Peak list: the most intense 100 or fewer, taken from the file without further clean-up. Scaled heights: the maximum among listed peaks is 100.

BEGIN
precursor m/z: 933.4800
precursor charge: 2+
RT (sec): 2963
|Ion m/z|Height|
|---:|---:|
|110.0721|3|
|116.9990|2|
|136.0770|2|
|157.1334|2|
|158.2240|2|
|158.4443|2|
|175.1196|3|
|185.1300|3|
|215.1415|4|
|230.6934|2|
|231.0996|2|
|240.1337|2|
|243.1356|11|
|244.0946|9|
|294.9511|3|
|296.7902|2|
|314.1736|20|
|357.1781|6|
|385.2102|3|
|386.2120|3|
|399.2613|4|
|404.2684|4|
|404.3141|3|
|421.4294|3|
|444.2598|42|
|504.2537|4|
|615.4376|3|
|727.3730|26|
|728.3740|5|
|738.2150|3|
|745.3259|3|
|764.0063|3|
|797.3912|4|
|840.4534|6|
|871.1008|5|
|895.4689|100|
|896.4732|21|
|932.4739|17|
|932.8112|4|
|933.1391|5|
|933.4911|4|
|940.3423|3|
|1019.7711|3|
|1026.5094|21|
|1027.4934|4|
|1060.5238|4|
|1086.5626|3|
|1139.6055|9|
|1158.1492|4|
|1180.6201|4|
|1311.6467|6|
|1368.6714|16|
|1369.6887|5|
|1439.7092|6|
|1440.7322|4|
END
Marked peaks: 175.1196 y1 +R | 444.2598 y4 +PTA | 895.4689 y9 | 1026.5094 y10 +M | 1139.6055 y11 +L | 1311.6467 y13 +GD | 1368.6714 y14 +G | 1439.7092 y15 +A | 243.1356 b2 +LE | 314.1736 b3 +A | 727.3730 b8 | 840.4534 b9 +L | 215.1415 a2 | 157.1334 int(AL-CO) | 185.1300 int(AL) | 385.2102 int(EALA) | 728.3740 b8 M+1 | 896.4732 y9 M+1
Best match: LEALAGGDLMPAPADPTAR
Confidence: very strong
Chemical formula: C80H132N22O27S
Monoisotopic mass: 1864.9353 Da
Explained intensity: 68%
Protein: F-BAR domain only protein 1 (FCHO1, O14526)
Position in protein: 536-554

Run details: Taxon: Homo sapiens. Which fragmentation method? HCD.